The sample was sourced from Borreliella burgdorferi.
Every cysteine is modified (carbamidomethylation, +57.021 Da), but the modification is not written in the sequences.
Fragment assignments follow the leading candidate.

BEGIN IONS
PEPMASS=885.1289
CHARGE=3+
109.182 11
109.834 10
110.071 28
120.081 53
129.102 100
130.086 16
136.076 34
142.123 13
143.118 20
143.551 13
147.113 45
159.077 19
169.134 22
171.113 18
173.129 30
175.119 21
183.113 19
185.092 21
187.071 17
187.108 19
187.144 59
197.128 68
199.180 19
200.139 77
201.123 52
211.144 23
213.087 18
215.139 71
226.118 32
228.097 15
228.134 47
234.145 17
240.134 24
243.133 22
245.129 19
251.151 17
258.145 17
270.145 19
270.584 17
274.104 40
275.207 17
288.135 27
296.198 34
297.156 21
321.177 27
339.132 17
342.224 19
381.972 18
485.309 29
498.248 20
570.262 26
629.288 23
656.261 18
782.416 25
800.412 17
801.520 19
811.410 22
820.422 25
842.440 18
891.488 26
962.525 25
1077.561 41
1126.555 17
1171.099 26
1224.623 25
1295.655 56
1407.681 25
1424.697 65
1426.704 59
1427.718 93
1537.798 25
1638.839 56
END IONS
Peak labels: [(147.113, "y1 +K"), (234.145, "y2 +S"), (321.177, "y3 +S"), (891.488, "y8"), (962.525, "y9 +A"), (1077.561, "y10 +D"), (1224.623, "y11 +F"), (1295.655, "y12 +A"), (1424.697, "y13 +E"), (1537.798, "y14 +L"), (1638.839, "y15 +T"), (215.139, "b2 +LT"), (129.102, "y1-H2O"), (130.086, "y1-NH3"), (1407.681, "y13-NH3"), (811.410, "y15-NH3 2+"), (197.128, "b2-H2O"), (296.198, "b3-H2O"), (187.144, "a2"), (240.134, "internal VSA-H2O"), (258.145, "internal VSA"), (274.104, "internal SAD"), (120.081, "immonium F")]
Best hit: LTVSADLNTVTLEAFDASNQKISSK at M+1 (confidence 0.85); something else (confidence 0.15)
Mods: none | Elemental formula: C114H190N30O42 | Measured neutral mass: 2652.365 Da (M+1 peak)